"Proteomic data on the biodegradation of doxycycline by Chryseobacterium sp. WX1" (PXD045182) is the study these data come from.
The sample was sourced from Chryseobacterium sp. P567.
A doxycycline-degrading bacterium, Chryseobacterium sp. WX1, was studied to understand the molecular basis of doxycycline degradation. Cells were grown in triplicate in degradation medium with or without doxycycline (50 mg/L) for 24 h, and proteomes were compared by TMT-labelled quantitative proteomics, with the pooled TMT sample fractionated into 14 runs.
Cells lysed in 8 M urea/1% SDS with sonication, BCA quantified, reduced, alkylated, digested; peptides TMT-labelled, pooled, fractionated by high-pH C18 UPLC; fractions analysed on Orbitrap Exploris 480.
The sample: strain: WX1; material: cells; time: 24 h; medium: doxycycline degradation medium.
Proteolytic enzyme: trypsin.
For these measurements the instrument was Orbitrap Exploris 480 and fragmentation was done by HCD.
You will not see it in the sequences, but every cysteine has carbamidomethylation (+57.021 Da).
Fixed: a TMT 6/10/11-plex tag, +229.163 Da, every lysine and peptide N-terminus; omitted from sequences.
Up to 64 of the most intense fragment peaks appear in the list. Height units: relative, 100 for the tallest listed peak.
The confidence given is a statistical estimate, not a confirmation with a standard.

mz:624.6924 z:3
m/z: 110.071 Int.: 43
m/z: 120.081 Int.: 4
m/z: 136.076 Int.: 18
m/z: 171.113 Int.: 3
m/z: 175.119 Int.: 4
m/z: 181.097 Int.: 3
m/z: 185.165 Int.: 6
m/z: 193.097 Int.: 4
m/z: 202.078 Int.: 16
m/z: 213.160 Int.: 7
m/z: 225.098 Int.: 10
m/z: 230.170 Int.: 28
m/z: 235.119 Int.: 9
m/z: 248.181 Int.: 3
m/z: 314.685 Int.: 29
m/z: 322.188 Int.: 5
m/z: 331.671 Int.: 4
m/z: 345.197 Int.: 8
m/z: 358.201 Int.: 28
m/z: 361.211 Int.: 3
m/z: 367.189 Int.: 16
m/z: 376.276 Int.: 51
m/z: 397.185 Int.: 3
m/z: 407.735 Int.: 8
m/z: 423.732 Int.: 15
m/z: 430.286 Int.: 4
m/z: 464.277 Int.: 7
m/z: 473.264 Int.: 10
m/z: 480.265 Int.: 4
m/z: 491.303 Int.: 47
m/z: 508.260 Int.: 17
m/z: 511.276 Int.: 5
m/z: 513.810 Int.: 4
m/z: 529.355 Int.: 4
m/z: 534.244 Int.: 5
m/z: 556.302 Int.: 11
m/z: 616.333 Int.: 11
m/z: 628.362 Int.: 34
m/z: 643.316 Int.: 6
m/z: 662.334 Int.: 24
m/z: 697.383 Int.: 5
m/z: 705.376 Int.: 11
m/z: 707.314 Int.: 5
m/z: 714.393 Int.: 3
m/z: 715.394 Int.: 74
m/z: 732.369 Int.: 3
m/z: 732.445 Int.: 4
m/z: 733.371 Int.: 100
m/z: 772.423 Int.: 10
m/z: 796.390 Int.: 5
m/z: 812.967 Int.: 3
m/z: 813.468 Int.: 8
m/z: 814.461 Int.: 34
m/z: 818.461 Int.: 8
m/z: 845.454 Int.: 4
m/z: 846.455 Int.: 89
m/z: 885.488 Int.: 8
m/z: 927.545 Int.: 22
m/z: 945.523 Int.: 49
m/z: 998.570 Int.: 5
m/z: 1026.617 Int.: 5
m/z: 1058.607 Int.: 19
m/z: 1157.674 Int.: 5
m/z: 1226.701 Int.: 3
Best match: DYPGAIVLVSHDK
Estimated confidence: 99%
Formula: C80[13C]8H140N18[15N]2O24
Theoretical neutral mass: 1871.0558 Da
Error: -0.3 ppm
Bond coverage: 11 of 12
Order not shown by the fragments: P3-G4
Assigned peaks: 110.071: imm. H; 136.076: imm. Y; 185.165: int. IV-CO; 213.160: int. IV; 225.098: int. SH; 230.170: cleaved tag; 314.685: y3++; 345.197: b1+; 358.201: y4++; 376.276: y1+; 407.735: y5++; 464.277: y6++; 480.265: a2+; 491.303: y2+; 508.260: b2+; 513.810: y7++; 628.362: y3+; 662.334: b4+; 697.383: y4-H2O+; 705.376: a5+; 715.394: y4+; 733.371: b5+; 814.461: y5+; 818.461: a6+; 846.455: b6+; 927.545: y6+; 945.523: b7+; 1026.617: y7+; 1058.607: b8+; 1157.674: b9+; 1226.701: b10-H2O+